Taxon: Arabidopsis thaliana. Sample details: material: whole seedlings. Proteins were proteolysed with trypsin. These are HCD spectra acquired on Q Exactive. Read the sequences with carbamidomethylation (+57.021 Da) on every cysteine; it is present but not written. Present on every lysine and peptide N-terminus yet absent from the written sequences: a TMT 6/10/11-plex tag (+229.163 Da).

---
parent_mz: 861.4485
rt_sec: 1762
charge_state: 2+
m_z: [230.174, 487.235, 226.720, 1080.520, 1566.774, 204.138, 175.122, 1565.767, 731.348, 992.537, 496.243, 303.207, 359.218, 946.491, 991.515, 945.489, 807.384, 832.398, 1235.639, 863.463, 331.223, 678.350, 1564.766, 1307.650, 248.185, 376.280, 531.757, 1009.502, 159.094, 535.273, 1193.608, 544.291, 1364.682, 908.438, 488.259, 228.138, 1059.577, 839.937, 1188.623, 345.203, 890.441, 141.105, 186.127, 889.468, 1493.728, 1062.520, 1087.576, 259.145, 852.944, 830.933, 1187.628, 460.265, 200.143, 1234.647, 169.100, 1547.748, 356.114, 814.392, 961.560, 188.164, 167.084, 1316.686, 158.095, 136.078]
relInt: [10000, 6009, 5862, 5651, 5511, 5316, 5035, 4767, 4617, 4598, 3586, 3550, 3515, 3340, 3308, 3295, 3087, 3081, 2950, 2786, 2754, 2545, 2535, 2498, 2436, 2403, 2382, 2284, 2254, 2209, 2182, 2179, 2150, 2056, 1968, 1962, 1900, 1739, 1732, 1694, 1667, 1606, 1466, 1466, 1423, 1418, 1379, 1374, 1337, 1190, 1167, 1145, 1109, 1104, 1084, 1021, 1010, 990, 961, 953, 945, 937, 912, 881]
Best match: EEGADTLIEQMTR
Posterior probability: 0.99
Monoisotopic mass: 1720.8505 Da; Error: +18.6 ppm; Explained intensity: 32%; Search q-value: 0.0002
Peak identities: cleaved tag = 230.174, y1 = 175.122, b5 = 731.348, b1 = 359.218, b7 isotope = 946.491, y8 = 991.515, b7 = 945.489, b6 = 832.398, a1 = 331.223, y4 = 535.273, b2 = 488.259, y2-NH3 = 259.145, precursor-NH3++ = 852.944, b9 = 1187.628, a2 = 460.265, y11 = 1234.647, b12 = 1547.748, b6-H2O = 814.392, y1-NH3 = 158.095